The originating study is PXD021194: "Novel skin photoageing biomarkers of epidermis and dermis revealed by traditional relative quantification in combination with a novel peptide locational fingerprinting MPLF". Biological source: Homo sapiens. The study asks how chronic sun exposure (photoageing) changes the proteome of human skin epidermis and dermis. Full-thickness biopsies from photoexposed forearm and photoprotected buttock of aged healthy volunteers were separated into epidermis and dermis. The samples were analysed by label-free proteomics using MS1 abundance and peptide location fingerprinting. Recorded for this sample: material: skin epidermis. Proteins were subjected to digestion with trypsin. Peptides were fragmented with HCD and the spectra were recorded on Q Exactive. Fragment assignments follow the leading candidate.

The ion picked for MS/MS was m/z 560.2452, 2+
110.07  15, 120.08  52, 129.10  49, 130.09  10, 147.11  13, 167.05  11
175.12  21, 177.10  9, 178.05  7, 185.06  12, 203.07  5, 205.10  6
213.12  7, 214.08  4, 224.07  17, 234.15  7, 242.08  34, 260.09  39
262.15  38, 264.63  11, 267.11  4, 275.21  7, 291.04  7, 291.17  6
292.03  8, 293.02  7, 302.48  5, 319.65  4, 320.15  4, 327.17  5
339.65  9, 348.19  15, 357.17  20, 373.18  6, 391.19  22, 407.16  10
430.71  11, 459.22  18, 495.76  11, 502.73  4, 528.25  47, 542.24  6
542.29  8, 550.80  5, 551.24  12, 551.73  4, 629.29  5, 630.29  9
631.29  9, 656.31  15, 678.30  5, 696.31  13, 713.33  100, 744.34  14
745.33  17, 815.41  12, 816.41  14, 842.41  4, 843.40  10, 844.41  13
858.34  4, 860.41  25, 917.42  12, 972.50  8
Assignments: 175.12 y1 +R, 262.15 y2 +S, 391.19 y3 +E, 528.25 y4 +H, 656.31 y5 +Q, 713.33 y6 +G, 357.17 y6²⁺, 860.41 y7 +F, 430.71 y7²⁺, 917.42 y8 +G, 459.22 y8²⁺, 502.73 y9²⁺ +S, 203.07 b2 +(+27.99)-SS, 260.09 b3 +G, 407.16 b4 +F, 858.34 b8, 373.18 y3-H2O, 319.65 y5-H2O²⁺, 320.15 y5-NH3²⁺, 696.31 y6-NH3, 185.06 b2-H2O, 242.08 b3-H2O, 551.24 precursor-H2O²⁺, 551.73 precursor-NH3²⁺, 177.10 internal GF-CO, 205.10 internal GF, 267.11 internal HE, 110.07 immonium H, 120.08 immonium F
First choice: (+27.99)-SSGFGQHESR
P(correct): 90%
Molecular formula: C45H66N16O18
Precursor error: +1.6 ppm
Cleavages seen: 9 of 9
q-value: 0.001
From protein: Filaggrin-2 (FLG2, Q5D862)
Taxon: Homo sapiens
Precursor neutral mass: 1118.476 Da
Residues whose order the peaks leave open: none